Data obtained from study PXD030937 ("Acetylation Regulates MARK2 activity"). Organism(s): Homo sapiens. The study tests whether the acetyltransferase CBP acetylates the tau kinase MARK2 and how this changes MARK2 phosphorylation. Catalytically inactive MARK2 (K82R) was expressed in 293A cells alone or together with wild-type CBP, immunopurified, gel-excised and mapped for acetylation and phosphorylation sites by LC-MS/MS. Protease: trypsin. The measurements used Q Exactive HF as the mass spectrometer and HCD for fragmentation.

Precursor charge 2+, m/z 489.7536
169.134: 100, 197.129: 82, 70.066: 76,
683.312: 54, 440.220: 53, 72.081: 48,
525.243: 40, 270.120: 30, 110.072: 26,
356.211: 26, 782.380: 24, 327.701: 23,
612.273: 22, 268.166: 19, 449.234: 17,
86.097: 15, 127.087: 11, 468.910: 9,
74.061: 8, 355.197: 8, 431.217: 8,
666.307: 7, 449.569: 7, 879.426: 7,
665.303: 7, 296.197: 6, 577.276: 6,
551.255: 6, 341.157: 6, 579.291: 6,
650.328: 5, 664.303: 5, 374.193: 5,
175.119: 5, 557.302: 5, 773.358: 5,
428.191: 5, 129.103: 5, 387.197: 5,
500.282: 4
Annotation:
169.134,a2
197.129,b2
70.066,imm P
683.312,y7
440.220,y9(2+)
72.081,imm V
525.243,y5
270.120,y2
110.072,imm H
782.380,y8
612.273,y6
268.166,int PVA
355.197,int PVAS
431.217,y9-H2O(2+)
879.426,y9
665.303,y7-H2O
296.197,b3
341.157,y3
428.191,y4
Best hit: VPVASPSAHN
Match confidence: almost certain
Monoisotopic mass: 977.4930 Da | Bonds covered: 8 of 9 | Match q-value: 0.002 | Protein: Serine/threonine-protein kinase MARK2 (MARK2, Q7KZI7) | Position in protein: 565-574 | Taxon: Homo sapiens | Cleavage: one end was not made by the enzyme | Residues whose order the peaks leave open: H9-N10